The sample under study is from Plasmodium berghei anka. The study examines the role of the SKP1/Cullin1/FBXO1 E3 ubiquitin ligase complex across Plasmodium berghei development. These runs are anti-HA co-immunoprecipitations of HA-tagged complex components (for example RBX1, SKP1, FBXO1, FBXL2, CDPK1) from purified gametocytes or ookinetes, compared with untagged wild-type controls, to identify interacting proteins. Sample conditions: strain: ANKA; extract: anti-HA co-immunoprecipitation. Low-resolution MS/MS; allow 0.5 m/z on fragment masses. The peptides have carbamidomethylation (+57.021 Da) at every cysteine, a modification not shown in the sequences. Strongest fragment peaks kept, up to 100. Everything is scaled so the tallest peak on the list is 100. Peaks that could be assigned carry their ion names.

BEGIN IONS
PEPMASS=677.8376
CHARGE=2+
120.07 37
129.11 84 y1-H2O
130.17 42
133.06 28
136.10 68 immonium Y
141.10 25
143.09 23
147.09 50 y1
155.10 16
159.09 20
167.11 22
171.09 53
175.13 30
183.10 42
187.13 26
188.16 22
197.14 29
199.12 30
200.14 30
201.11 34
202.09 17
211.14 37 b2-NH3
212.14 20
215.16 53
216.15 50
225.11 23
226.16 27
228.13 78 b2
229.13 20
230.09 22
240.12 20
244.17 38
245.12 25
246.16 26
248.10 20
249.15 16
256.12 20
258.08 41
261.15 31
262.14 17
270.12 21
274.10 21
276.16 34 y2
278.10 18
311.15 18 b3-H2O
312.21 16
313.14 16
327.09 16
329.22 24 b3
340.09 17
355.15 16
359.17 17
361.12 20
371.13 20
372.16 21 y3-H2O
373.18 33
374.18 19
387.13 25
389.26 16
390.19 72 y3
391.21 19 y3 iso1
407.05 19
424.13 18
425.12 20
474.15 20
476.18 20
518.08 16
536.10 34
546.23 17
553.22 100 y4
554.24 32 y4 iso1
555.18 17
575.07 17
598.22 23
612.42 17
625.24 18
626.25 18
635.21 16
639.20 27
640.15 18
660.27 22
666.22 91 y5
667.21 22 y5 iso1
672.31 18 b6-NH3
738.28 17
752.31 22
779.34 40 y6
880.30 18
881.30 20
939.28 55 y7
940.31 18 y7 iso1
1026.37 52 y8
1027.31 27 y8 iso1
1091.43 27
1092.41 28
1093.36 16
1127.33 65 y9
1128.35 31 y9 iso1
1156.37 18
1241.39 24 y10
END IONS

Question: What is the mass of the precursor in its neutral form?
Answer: Neutral mass: 1353.661 Da; formula: (m/z − 1.00728) × 2.

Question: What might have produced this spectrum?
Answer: INTSCILYNEK - 99%